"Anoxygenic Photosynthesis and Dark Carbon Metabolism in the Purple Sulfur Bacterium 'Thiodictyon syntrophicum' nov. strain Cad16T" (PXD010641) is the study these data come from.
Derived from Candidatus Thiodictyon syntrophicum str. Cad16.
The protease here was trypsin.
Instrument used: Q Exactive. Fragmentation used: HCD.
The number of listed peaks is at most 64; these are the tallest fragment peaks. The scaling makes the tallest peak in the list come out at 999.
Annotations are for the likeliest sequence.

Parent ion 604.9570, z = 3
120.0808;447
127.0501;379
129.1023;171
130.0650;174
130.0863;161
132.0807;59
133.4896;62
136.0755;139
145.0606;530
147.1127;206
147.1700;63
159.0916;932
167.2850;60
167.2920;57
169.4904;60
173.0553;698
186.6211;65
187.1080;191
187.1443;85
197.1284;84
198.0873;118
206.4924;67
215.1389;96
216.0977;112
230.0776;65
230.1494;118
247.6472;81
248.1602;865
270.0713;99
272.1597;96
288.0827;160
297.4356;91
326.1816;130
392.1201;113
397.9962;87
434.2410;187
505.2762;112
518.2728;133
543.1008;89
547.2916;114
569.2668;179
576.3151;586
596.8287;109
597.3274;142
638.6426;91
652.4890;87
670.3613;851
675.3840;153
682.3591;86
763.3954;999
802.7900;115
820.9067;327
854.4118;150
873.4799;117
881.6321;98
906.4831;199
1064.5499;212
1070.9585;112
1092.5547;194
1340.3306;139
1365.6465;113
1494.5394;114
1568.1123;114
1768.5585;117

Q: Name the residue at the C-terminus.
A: That is lysine (K).

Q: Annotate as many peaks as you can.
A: 763.3954 is y13^2 | 159.0916 is Imm-W | 248.1602 is y2 | 670.3613 is y11^2 | 173.0553 is b2 | 576.3151 is y5 | 145.0606 is a2 | 120.0808 is Imm-F | 820.9067 is y14^2 | 147.1127 is y1 | 434.2410 is y3 | 129.1023 is y1-H2O | 130.0863 is y1-NH3 | 288.0827 is b3 | 675.3840 is y6 | 597.3274 is y10^2+i | 518.2728 is internal FVRD | 230.1494 is y2-H2O | 547.2916 is y9^2 | 505.2762 is y4 | 596.8287 is y10^2 | 270.0713 is b3-H2O | 230.0776 is internal GDG

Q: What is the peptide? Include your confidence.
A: DGDGEFVRDFVAAWTK
How sure: high
Not ruled out: -